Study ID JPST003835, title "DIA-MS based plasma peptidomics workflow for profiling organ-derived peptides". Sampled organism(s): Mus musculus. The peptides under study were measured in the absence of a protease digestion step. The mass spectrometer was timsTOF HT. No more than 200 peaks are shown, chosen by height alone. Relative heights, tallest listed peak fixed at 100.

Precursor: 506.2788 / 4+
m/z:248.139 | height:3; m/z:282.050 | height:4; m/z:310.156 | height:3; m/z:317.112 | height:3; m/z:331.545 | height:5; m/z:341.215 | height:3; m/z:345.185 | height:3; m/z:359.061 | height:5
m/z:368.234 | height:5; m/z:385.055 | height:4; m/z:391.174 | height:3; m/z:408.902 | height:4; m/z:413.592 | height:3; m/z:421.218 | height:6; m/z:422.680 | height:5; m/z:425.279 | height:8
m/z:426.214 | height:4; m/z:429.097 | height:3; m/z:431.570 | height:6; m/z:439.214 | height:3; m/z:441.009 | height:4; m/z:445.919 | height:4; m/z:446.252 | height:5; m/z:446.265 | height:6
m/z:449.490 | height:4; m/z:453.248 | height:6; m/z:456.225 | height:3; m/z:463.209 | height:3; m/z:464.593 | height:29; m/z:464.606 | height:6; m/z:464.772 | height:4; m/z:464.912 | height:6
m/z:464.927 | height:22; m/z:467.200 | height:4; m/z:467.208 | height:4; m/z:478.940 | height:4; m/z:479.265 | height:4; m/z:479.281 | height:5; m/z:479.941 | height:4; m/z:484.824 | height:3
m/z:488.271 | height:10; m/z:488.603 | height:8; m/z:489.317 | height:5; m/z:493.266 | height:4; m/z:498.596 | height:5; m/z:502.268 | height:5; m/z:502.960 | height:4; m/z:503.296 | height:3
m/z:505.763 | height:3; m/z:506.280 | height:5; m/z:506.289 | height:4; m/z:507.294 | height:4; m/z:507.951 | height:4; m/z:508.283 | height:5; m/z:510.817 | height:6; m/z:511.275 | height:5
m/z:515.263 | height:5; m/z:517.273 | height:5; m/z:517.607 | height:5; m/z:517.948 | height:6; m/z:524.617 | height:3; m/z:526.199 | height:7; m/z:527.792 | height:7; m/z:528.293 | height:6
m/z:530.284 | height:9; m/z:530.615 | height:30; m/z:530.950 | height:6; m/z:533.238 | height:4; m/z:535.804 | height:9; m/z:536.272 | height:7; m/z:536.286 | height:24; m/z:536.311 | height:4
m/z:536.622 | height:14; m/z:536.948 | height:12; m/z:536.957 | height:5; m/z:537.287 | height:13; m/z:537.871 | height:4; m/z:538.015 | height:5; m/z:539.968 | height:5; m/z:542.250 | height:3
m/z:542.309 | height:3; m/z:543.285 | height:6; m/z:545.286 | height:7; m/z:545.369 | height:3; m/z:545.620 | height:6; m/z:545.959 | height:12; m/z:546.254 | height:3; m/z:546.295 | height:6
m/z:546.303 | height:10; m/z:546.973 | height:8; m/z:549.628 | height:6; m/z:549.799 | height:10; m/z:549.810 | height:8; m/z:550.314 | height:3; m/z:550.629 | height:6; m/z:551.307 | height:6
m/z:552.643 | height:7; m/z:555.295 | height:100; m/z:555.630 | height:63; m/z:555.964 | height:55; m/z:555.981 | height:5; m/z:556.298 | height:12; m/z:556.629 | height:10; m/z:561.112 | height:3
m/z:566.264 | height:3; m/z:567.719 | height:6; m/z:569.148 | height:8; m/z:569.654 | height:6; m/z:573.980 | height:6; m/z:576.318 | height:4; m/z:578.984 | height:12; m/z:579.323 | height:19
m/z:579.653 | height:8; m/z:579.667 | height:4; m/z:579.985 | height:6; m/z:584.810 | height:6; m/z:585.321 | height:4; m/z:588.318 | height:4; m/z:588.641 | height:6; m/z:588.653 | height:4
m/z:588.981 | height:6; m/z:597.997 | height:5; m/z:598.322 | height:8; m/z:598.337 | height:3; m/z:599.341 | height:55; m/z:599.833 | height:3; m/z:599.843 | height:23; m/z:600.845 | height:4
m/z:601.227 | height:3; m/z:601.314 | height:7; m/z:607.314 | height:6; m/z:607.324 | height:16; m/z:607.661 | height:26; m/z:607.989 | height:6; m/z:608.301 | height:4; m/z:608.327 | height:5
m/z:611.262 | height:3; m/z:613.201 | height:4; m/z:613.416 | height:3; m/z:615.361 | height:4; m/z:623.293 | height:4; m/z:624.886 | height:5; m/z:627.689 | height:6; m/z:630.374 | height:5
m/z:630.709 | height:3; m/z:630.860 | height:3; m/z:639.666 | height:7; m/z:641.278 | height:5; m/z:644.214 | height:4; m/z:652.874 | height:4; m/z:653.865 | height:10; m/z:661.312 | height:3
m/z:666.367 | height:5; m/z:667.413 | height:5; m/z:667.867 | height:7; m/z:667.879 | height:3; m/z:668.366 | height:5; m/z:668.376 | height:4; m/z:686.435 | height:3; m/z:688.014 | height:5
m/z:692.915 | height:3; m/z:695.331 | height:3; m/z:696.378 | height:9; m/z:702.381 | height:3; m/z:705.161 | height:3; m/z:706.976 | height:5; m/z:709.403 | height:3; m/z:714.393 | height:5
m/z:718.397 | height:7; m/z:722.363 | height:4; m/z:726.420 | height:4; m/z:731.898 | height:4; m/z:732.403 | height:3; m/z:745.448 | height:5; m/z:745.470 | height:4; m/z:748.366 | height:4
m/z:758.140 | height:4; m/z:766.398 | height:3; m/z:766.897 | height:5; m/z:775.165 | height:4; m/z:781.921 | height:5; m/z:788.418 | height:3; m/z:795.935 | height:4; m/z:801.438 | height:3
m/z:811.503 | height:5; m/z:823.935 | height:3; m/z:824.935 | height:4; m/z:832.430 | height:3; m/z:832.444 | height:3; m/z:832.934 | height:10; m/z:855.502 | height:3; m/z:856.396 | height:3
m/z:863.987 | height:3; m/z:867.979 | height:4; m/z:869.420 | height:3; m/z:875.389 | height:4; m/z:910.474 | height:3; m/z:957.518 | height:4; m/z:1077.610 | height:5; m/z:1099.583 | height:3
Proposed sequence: SARARAGESVLVHGASGGVGLA
How sure: 0.99
Modifications: none | Elemental formula: C84H144N30O28 | Monoisotopic mass: 2021.0766 Da | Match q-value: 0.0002 | Observed mass: 2021.086 Da | Order not fixed by the main ion series: S1-A4, A6-V10, L21-A22
Identified fragments:
464.593,b14+++
488.271,b15+++
488.603,b15+++ iso1
493.266,b10++
506.280,precursor++++
517.273,b16+++
517.607,b16+++ iso1
536.286,b17+++
536.622,b17+++ iso1
536.957,b17+++ iso2
542.309,b5
546.303,y18+++
549.799,b11++
555.295,b18+++
555.630,b18+++ iso1
555.964,b18+++ iso2
556.298,b18+++ iso3
588.318,b19+++
588.653,b19+++ iso1
599.341,b12++
599.843,b12++ iso1
607.324,b20+++
607.661,b20+++ iso1
667.867,b13++
668.366,b13++ iso1
696.378,b14++
731.898,b15++
732.403,b15++ iso1
766.398,b16-H2O++
766.897,b16-NH3++
823.935,b18-NH3++
832.444,b18++
869.420,b9-NH3
910.474,b20++